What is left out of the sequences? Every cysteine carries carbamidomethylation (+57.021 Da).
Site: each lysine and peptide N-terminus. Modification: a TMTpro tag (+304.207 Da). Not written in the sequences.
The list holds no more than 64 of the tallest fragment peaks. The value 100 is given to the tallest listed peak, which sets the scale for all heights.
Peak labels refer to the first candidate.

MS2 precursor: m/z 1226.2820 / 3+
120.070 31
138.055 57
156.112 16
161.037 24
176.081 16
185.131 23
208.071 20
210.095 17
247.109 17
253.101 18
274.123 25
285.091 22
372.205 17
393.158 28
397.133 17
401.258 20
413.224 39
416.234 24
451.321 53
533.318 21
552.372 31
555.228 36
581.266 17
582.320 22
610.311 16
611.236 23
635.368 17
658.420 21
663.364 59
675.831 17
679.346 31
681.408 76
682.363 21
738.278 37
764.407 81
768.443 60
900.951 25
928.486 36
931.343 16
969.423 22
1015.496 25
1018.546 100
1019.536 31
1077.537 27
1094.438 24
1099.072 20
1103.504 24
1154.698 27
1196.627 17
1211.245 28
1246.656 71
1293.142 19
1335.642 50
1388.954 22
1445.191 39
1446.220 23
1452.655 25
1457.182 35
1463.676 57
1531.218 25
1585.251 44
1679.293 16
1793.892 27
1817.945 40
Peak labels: y1+ (451.321), y2+ (552.372), a3+ (635.368), b3+ (663.364), y3+ (681.408), b4+ (764.407), y4+ (768.443), y13-NH3++ (900.951), y6+ (1018.546), b7+ (1077.537), y17-NH3++ (1099.072), y8+ (1246.656), b9+ (1335.642), b10+ (1463.676), y13+ (1817.945)
Sequence: EQTTPSEEEQPISVNACLIDISYSETK
Confidence in the match: probable
PTMs: only the fixed ones
Elemental formula: C145[13C]14H256N34[15N]4O58S
Explained intensity: 39%
Cleavages seen: 12 of 26
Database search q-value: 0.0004
Protein: Rho GTPase-activating protein 21 (ARHGAP21, Q5T5U3)
Location: 978-1004
Protein's organism: Homo sapiens
Precursor neutral mass: 3675.824 Da
Order taken from the database: E1-T3, P5-E7, P11-V14, N15-I19, D20-I21, S22-Y23

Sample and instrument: organism=Homo sapiens. Conditions of this sample: run type: fraction series; material: spinal cord tissue; extract: high-pH reversed-phase peptide fraction; fraction: 56. The protein sample was treated with trypsin for digestion. MS2 spectra: HCD, acquired on Orbitrap Astral.